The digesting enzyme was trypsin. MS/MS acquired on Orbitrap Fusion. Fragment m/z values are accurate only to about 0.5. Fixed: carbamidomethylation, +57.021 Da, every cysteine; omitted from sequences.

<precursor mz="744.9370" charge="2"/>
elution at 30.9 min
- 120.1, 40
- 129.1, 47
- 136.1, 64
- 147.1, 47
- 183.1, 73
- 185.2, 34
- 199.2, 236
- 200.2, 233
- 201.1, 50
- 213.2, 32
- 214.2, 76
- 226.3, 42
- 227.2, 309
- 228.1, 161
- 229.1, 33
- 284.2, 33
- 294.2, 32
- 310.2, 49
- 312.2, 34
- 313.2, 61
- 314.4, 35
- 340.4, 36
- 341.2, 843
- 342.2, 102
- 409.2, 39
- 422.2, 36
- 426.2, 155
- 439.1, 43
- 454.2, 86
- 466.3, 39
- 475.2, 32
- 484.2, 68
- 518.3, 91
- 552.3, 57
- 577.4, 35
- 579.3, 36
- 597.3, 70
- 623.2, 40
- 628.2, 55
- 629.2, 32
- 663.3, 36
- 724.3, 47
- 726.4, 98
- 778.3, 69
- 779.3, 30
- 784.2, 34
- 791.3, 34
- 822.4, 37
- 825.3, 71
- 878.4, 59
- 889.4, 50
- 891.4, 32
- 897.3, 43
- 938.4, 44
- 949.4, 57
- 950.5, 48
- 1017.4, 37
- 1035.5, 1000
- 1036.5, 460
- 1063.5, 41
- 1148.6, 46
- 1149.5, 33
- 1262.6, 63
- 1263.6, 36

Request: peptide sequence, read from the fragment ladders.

The precursor is at m/z 744.9370, its charge is 2+, and its neutral mass is 1487.859 Da.

Start at 19.018 (water plus a proton) and follow the y series from the C-terminus:
y1 147.1: +128.1 = K/Q
y2 310.2: +163.1 = Y
y3 439.1: +128.9 = E
y4 552.3: +113.2 = L/I
y5 623.2: +70.9 = A
y6 724.3: +101.1 = T
y7 825.3: +101.0 = T
y8 938.4: +113.1 = L/I
y9 1035.5: +97.1 = P
y10 1148.6: +113.1 = L/I
y11 1262.6: +114.0 = N
The gap from the last y ion to the whole peptide (MH+) is 226.3, which corresponds to perhaps E + P, or L/I + L/I (order unknown)

The b ions, taken from the N-terminus, build up from a proton (1.007):
b2 227.2: +226.2 = perhaps E + P, or L/I + L/I (order unknown)
b3 341.2: +114.0 = N
b4 454.2: +113.0 = L/I

Partial sequence: {226.2}NLPLTTALEY(K/Q). L = Leu or Ile.

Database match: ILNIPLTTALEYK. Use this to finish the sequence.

226.2 = IL (calculated 226.168)
Peptide mass: 1487.860 Da (calculated).

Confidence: 0.99
Labelled peaks: y1 = 147.1; y2 = 310.2; y3 = 439.1; y4 = 552.3; y5 = 623.2; y6 = 724.3; y7 = 825.3; y8 = 938.4; y9 = 1035.5; y9++ = 518.3; y10 = 1148.6; y11 = 1262.6; b2 = 227.2; b3 = 341.2; b4 = 454.2; y1-H2O = 129.1; y3-NH3 = 422.2; a2 = 199.2; a3 = 313.2; a4 = 426.2; imm(Y) = 136.1; y9 isotope = 1036.5; y10 isotope = 1149.5; y11 isotope = 1263.6